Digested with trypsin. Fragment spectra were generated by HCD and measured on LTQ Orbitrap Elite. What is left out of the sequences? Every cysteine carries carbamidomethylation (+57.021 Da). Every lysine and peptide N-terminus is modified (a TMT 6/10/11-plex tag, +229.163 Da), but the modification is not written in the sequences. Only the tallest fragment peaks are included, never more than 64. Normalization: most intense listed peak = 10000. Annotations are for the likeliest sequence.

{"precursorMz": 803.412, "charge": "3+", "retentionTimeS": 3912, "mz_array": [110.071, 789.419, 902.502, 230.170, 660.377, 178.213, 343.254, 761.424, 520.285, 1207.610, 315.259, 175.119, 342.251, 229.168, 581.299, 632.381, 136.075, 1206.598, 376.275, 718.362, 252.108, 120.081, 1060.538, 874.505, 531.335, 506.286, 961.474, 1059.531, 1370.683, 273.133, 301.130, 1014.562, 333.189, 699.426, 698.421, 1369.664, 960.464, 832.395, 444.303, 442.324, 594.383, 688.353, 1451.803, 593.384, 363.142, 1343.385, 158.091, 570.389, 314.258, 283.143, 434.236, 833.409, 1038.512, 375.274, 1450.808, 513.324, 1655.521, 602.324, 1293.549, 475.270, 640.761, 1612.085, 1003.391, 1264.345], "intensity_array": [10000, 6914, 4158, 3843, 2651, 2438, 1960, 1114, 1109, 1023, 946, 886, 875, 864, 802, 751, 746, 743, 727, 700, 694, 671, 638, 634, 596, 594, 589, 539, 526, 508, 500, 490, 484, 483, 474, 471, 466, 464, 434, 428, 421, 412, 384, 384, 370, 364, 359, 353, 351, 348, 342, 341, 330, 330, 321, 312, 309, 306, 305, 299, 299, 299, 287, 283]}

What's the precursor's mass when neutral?
Multiplying (m/z − 1.00728) by 3 gives a neutral mass of 2407.214 Da.

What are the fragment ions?
175.119 y1, 333.189 y3, 434.236 y4, 581.299 y5, 718.362 y6, 960.464 y8, 1059.531 y9, 1206.598 y10, 1369.664 y11, 343.254 b1, 444.303 b2, 531.335 b3, 660.377 b4, 789.419 b5, 902.502 b6, 520.285 b7²⁺, 1038.512 b15²⁺, 158.091 y1-NH3, 513.324 b3-H2O, 315.259 a1, 632.381 a4, 761.424 a5, 874.505 a6, 252.108 internal-NH, 273.133 internal-HY-CO, 301.130 internal-HY, 110.071 immonium H, 120.081 immonium F, 136.075 immonium Y, 230.170 whole tag, 1060.538 y9 M+1, 1207.610 y10 M+1

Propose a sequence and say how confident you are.
ITSEELHYFVQNHFTSAR - 99%

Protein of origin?
Cytochrome b-c1 complex subunit 2, mitochondrial (Uqcrc2, Q9DB77), residues 200 to 217.

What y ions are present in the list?
y1, y3, y4, y5, y6, y8, y9, y10 and y11.

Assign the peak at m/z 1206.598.
m/z 1206.598 is identified as y10, representing the last 10 residues (FVQNHFTSAR), charge 1+.

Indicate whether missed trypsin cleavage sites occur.
None were missed.